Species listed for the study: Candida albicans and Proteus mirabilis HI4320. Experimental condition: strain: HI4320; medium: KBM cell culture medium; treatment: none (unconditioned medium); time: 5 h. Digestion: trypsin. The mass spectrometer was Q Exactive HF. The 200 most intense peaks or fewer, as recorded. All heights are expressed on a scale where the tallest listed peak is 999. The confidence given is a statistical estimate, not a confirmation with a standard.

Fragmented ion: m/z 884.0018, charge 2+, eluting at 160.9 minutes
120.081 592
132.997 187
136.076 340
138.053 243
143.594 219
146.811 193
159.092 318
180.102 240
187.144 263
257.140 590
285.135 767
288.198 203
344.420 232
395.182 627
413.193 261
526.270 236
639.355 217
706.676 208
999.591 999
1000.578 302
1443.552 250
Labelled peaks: 120.081 is Imm-F, 257.140 is a2, 285.135 is b2, 395.182 is b3-H2O, 413.193 is b3, 526.270 is b4, 639.355 is b5, 999.591 is y9
Candidate: HFQLLEPLFPLVASR
Chance of being right: 90%
Molecular formula: C85H131N21O20 | Mass error: +0.6 ppm | Bond coverage: 5 of 14 | From protein: Poly(A) polymerase I (pcnB, B4EUD5) | Location: 241-255 | Protein's organism: Proteus mirabilis | Measured neutral mass: 1765.989 Da